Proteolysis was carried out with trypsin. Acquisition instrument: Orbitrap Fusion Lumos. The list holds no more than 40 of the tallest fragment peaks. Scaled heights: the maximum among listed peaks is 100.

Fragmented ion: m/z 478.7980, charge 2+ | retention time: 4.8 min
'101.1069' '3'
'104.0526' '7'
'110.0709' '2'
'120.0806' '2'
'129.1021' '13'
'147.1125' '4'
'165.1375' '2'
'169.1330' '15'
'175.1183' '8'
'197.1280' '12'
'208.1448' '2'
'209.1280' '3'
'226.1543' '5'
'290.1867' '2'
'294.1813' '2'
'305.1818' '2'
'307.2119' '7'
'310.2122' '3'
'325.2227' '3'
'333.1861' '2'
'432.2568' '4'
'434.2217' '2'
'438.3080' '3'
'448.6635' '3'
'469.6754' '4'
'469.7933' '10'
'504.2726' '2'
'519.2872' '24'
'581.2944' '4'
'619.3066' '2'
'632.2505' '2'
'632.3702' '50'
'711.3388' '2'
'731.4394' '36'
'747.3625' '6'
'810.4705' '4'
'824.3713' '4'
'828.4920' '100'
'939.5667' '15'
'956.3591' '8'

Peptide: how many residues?
9 amino acid residues.

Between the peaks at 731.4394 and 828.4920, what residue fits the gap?
Difference 97.0526, in line with proline (P) (residue mass 97.0528).

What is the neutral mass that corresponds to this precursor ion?
955.581 Da. Working: subtract the proton mass 1.00728 from the m/z, then multiply by 2.

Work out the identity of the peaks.
- 101.1069: a1
- 169.1330: int(PV-CO)
- 175.1183: y1
- 197.1280: int(PV)
- 208.1448: b2-H2O
- 209.1280: b2-NH3
- 226.1543: b2
- 307.2119: b3-H2O
- 310.2122: int(PVL)
- 325.2227: b3
- 333.1861: y3
- 432.2568: y4
- 438.3080: b4
- 469.7933: precursor-H2O 2+
- 519.2872: y5
- 632.3702: y6
- 731.4394: y7
- 828.4920: y8

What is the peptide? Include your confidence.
{"KPVLSVSAR": 0.99}

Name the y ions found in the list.
y1, y3, y4, y5, y6, y7 and y8.

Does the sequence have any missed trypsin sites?
None.